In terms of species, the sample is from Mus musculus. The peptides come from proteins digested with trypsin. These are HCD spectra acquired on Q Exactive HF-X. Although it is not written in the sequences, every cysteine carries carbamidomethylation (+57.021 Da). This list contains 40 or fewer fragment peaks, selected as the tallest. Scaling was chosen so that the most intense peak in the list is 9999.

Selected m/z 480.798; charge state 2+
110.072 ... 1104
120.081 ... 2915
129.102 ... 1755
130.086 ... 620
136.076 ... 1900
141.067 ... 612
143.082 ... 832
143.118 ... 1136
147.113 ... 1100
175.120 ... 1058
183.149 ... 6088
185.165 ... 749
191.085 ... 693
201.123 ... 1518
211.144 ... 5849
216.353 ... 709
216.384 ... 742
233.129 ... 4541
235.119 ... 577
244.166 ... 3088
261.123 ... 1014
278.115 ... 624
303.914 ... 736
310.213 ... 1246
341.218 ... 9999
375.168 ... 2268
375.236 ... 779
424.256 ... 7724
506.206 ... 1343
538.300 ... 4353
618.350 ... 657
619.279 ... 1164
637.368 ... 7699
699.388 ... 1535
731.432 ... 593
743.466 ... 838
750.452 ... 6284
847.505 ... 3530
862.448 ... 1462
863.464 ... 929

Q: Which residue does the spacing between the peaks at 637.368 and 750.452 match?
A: The residue matching the gap of 113.084 is leucine or isoleucine (L/I), residue mass 113.084.

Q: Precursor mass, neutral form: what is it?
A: The value is 959.581 Da, the product of (m/z − 1.00728) and 2.

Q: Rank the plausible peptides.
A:
1) IPLVYSLR (confident)

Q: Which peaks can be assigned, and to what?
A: 136.076 Imm-Y; 175.120 y1; 183.149 a2; 201.123 int SL; 211.144 b2; 310.213 int PLV; 375.236 y3; 424.256 y7²⁺; 538.300 y4; 637.368 y5; 750.452 y6; 847.505 y7

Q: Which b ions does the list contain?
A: b2.

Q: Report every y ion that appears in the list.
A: y1, y3, y4, y5, y6 and y7.